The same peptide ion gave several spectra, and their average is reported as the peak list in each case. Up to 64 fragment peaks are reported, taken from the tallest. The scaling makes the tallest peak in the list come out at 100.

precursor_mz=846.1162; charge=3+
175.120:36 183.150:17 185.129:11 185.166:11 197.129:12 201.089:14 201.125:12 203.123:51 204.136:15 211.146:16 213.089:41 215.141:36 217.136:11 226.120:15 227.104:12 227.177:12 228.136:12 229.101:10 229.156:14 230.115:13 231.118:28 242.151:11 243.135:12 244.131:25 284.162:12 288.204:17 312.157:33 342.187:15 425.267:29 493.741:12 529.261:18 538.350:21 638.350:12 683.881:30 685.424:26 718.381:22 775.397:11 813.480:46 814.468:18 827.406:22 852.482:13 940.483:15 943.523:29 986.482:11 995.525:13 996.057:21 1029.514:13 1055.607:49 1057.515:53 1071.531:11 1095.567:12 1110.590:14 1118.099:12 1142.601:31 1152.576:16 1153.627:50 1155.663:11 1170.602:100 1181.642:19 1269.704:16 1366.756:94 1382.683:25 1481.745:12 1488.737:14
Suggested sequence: VMAEN(deam)GRLNALPDVLEQFIHLR (confidence 95%)
Modifications: deamidation on N5; Backbone bonds with an ion: 15 of 21; Organism: Escherichia coli
Matched peaks:
1170.60 b11
1366.76 y11
1057.52 b10
203.12 a2
1153.63 y20^2
1055.61 y8
813.48 y6
213.09 int(PD)
175.12 y1
215.14 int(LE-CO)
312.16 int(PDV)
1142.60 a11
683.88 y11^2
425.27 y3
231.12 b2
685.42 y5
1382.68 b13
538.35 y4
996.06 y17^2
529.26 b10^2
183.15 int(LP-CO)
288.20 y2
211.15 int(LP)
1152.58 b11-H2O
1269.70 y10
201.09 int(AE)
1029.51 a10
228.14 int(LN)
1481.75 b14
1118.10 y19^2
243.14 int(LE)
493.74 b9^2
986.48 b9
185.13 int(AL)

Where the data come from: The sample material stems from Escherichia coli. Fragmentation by HCD.